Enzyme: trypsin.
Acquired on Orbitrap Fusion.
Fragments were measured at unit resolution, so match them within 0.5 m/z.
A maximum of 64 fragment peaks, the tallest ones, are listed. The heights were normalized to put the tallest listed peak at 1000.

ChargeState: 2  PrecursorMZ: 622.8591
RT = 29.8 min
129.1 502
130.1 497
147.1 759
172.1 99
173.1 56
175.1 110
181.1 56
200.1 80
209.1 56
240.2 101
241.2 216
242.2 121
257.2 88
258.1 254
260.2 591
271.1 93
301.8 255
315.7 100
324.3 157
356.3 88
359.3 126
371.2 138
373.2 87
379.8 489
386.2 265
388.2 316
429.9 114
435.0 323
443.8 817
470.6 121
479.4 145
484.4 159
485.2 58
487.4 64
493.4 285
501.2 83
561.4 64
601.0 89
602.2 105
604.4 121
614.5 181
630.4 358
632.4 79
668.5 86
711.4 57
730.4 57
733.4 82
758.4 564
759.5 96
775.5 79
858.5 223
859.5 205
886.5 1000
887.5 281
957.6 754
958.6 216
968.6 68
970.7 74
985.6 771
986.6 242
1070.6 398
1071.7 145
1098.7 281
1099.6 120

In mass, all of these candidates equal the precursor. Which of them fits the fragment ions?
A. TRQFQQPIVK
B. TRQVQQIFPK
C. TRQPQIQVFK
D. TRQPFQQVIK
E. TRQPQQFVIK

(D)

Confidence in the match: 99%
Labelled peaks: 129.1 y_1-H2O+ | 147.1 y_1+ | 240.2 b_2-H2O+ | 241.2 b_2-NH3+ | 258.1 b_2+ | 260.2 y_2+ | 315.7 b_5++ | 359.3 y_3+ | 379.8 b_6++ | 386.2 b_3+ | 443.8 b_7++ | 487.4 y_4+ | 493.4 b_8++ | 630.4 b_5+ | 730.4 a_6+ | 758.4 b_6+ | 759.5 b_6+ iso1 | 859.5 y_7+ | 886.5 b_7+ | 887.5 b_7+ iso1 | 968.6 b_8-NH3+ | 970.7 y_8-NH3+ | 985.6 b_8+ | 986.6 b_8+ iso1 | 1098.7 b_9+ | 1099.6 b_9+ iso1